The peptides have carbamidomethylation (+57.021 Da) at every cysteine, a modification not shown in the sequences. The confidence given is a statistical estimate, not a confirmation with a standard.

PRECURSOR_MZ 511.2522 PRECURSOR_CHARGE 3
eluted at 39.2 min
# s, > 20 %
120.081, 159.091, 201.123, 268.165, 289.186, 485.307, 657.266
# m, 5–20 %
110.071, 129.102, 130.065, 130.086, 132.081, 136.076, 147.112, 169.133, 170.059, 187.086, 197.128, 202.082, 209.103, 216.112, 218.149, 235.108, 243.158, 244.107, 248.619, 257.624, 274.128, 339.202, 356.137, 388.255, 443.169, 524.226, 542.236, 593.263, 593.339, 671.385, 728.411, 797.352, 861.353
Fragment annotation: imm. H at 110.071, imm. F at 120.081, y1-18 at 129.102, y1-17 at 130.086, y1 at 147.112, imm. W at 159.091, internal-PV-28 at 169.133, internal-PV at 197.128, y2-17 at 201.123, b2 at 209.103, internal-GW-28 at 216.112, y2 at 218.149, y5^2+ at 243.158, internal-GW at 244.107, internal-PVA at 268.165, y3 at 289.186, internal-PVAA at 339.202, b3 at 356.137, y4 at 388.255, b4 at 443.169, y5 at 485.307, b9^2+ at 524.226, b5 at 542.236, b6-64 at 593.263, b6 at 657.266, y6 at 671.385, y7 at 728.411, b8-64 at 797.352, b8 at 861.353
Sequences that fit:
1) HAM[Oxidation]SVDFGWPVAAK (0.99)
Calculated mass: 1530.7289 Da
Precursor mass error: +3.8 ppm
Backbone bonds with an ion: 12 of 13
Stretches of unproven order: H1-A2

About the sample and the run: Digest: trypsin. Fragmentation was carried out by HCD, with Q Exactive as the instrument.